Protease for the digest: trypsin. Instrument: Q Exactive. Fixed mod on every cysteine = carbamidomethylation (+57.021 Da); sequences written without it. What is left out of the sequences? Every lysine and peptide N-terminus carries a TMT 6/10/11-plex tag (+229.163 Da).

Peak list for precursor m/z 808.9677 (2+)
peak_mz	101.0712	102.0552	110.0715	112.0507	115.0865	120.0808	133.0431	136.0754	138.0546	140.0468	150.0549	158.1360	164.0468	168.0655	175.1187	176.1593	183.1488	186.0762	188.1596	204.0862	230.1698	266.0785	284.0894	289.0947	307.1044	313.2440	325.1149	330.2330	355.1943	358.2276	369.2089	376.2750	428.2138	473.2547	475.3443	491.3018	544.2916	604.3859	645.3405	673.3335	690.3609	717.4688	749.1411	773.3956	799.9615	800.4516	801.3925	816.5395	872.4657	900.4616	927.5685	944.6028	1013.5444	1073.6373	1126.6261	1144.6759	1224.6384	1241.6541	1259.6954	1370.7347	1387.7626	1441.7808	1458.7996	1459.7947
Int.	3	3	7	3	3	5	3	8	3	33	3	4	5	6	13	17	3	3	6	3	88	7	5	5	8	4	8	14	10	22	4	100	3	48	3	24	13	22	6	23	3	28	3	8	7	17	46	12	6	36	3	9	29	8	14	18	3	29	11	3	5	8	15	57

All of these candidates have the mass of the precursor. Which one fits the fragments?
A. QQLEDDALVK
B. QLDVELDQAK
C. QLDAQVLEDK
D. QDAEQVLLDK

D, which is QDAEQVLLDK. Matched b and y ions: 5 for A, 4 for B, 6 for C and 18 for D.

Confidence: confident
What each peak is: [(101.07, "immonium Q"), (102.06, "immonium E"), (230.17, "whole tag"), (330.23, "a1"), (358.23, "b1"), (376.28, "y1"), (428.21, "internal AEQV"), (473.25, "b2"), (491.30, "y2"), (544.29, "b3"), (604.39, "y3"), (645.34, "a4"), (673.33, "b4"), (717.47, "y4"), (773.40, "a5"), (799.96, "precursor-H2O++"), (800.45, "precursor-NH3++"), (801.39, "b5"), (816.54, "y5"), (872.47, "a6"), (900.46, "b6"), (927.57, "y6-NH3"), (944.60, "y6"), (1013.54, "b7"), (1073.64, "y7"), (1126.63, "b8"), (1144.68, "y8"), (1224.64, "b9-NH3"), (1241.65, "b9"), (1259.70, "y9")]